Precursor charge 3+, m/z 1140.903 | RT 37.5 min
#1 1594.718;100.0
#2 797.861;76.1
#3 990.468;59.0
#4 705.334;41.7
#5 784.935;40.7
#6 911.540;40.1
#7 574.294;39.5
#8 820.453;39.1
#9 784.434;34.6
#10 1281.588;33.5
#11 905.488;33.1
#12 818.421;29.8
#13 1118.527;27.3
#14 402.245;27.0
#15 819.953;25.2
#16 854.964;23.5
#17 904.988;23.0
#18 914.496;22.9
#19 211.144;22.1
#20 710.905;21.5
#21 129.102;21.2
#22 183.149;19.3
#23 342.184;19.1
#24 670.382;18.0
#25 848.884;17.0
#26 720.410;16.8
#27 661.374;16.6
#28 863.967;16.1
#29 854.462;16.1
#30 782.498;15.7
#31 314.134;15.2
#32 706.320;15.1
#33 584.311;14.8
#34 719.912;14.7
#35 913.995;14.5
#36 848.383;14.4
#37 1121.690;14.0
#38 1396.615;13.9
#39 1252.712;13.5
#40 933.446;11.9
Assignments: 402.245 (y3 +LNR) | 574.294 (y5 +GD) | 705.334 (y6 +M) | 818.421 (y7 +I) | 933.446 (y8 +D) | 990.468 (y9 +G) | 1118.527 (y10 +Q) | 1281.588 (y11 +Y) | 1396.615 (y12 +D) | 1594.718 (y14 +PT) | 797.861 (y14^2+) | 848.383 (y15^2+ +T) | 782.498 (b7) | 911.540 (b8 +E) | 1252.712 (b11 +PIM) | 670.382 (b12^2+ +S) | 719.912 (b13^2+ +V) | 784.434 (b14^2+ +E) | 819.953 (b15^2+ +A) | 913.995 (b17^2+ +ST) | 661.374 (b12-H2O^2+) | 710.905 (b13-H2O^2+) | 854.462 (b16-H2O^2+) | 904.988 (b17-H2O^2+) | 183.149 (int. PI-CO) | 211.144 (int. PI) | 314.134 (int. PTD) | 342.184 (int. PIM) | 584.311 (int. PIMLE) | 720.410 (b13^2+ isotope) | 784.935 (b14^2+ isotope) | 820.453 (b15^2+ isotope) | 848.884 (y15^2+ isotope) | 854.964 (b16-H2O^2+ isotope) | 905.488 (b17-H2O^2+ isotope) | 914.496 (b17^2+ isotope)
Candidate: KAKPIMLEPIMSVEASTPTDYQGDIMGDLNR
Confidence: confident, 99%
Mods: none
Monoisotopic mass: 3419.6775 Da
Explained intensity: 94%
Backbone bonds with an ion: 18 of 30
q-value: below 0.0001
Organism: Akkermansia muciniphila
Measured neutral mass: 3419.687 Da

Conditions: Biological source: Akkermansia muciniphila ATCC BAA-835. Sample conditions: strain: MucT (ATCC BAA-835); material: cells; medium: basal medium; treatment: vehicle control; time: 21 h. The sample was digested using trypsin. Fragment spectra were generated by HCD and measured on Orbitrap Exploris 480.